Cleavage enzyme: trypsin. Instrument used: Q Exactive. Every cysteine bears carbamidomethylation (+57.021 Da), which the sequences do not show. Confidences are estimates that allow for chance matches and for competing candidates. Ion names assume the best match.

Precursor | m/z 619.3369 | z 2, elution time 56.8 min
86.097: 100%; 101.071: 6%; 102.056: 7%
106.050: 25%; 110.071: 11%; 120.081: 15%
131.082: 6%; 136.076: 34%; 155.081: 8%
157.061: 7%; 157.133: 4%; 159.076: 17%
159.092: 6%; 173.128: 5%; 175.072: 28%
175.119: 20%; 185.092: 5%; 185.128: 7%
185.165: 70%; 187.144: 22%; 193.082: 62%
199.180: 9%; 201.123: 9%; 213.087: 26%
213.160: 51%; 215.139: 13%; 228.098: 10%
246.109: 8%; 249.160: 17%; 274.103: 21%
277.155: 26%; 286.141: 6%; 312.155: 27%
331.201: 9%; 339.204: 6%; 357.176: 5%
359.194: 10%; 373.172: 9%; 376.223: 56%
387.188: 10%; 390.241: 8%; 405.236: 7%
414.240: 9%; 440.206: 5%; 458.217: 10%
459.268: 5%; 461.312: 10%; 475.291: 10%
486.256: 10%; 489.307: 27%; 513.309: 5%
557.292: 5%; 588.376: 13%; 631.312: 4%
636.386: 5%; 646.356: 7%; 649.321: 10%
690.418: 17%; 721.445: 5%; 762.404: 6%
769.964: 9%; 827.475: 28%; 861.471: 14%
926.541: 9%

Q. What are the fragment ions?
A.
imm(L/I)	86.097
y1	106.050
int. TG-CO	131.082
imm(Y)	136.076
int. IA-CO	157.133
int. TG	159.076
int. VT-CO	173.128
y2-H2O	175.072
int. IA	185.128
a2	185.165
y2	193.082
int. VT	201.123
b2	213.160
y3-H2O	246.109
int. IY-CO	249.160
int. TGD	274.103
int. IY	277.155
int. GDI	286.141
int. GDIA	357.176
y4-H2O	359.194
int. VTGD	373.172
b3	376.223
int. TGDI	387.188
int. IYL	390.241
a4	461.312
b4	489.307
b5	588.376
b8	861.471

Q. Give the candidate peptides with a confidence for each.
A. VIYLVTGDIASS
How sure: 0.99

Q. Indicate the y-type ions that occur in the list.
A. y1 and y2.

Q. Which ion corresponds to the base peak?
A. m/z 86.097 is labelled imm(L/I), which refers to the immonium ion of leucine or isoleucine.

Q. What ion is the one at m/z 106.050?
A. Identity of m/z 106.050: y1 - the last residue (S), charge 1+.